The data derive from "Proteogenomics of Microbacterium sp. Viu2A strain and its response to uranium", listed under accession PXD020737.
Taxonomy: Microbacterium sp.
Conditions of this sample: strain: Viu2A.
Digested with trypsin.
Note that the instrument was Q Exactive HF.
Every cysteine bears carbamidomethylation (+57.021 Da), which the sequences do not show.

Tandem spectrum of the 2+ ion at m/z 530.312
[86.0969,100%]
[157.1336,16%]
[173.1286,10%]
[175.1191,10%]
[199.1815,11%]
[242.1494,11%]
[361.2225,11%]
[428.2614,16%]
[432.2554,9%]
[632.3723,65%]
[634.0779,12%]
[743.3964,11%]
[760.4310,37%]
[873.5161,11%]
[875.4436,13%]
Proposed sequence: VSLQSLAVSR (prob. 99%)
Calculated mass: 1058.6084 Da; Explained intensity: 74%; Bond coverage: 6 of 9; Precursor neutral mass: 1058.609 Da; Order not fixed by the main ion series: V1-S2, S5-L6, V8-S9
What each peak is: immonium L/I at 86.0969 | y6 at 632.3723 | y7 at 760.4310 | y8 at 873.5161 | internal LQ at 242.1494 | y3 at 361.2225 | y1 at 175.1191 | y4 at 432.2554